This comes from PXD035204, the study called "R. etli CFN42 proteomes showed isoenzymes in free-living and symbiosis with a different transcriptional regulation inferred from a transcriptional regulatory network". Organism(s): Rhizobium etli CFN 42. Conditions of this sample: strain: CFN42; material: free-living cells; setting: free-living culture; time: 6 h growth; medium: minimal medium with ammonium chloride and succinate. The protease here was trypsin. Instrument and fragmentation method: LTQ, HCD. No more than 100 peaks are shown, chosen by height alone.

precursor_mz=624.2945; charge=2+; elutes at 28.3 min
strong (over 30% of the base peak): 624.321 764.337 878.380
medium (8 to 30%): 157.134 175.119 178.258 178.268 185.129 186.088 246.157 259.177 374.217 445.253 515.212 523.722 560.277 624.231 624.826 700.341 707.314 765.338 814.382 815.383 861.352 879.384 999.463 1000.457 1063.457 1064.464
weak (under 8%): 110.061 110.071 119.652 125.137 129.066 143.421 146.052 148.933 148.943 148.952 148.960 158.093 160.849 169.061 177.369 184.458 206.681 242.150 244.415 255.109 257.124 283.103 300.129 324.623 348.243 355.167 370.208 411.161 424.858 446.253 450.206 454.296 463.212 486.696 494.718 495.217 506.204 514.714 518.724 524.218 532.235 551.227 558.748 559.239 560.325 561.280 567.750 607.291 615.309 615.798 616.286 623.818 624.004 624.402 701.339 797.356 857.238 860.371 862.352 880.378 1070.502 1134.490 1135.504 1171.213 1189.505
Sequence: LAGQNGM[Oxidation]DAQAR
P(correct): 99%
Elemental formula: C48H82N18O19S | Monoisotopic mass: 1246.5724 Da | Precursor error: +1.6 ppm | Share of listed intensity explained: 61% | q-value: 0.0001 | Protein's organism: Rhizobium etli | Neutral mass: 1246.574 Da | Order not fixed by the main ion series: none
Identified fragments: y8 (878.38), y7 (764.34), b2 (185.13), y10 (1063.46), a2 (157.13), y5 (560.28), y8-CH4SO (814.38), y7-CH4SO (700.34), y8 isotope (879.38), y4 (445.25), y2 (246.16), internal GQ (186.09), y1 (175.12), y10-CH4SO (999.46), y10-NH3++ (523.72), y10 isotope (1064.46), y3 (374.22), y8-NH3 (861.35), y7 isotope (765.34), y6 (707.31), y8-CH4SO isotope (815.38), y7-CH4SO isotope (701.34), b4 (370.21), y11 (1134.49), internal AGQ (257.12), y10++ (532.24), y9-H2O++ (494.72), b3 (242.15), internal GQN (300.13), y11-CH4SO (1070.50), y11-NH3++ (559.24), y4 isotope (446.25), y11++ (567.75), internal AG (129.07), y5 isotope (561.28), y8-H2O (860.37), y9-H2O++ isotope (495.22), y8-NH3 isotope (862.35), y11-H2O++ (558.75), y1-NH3 (158.09)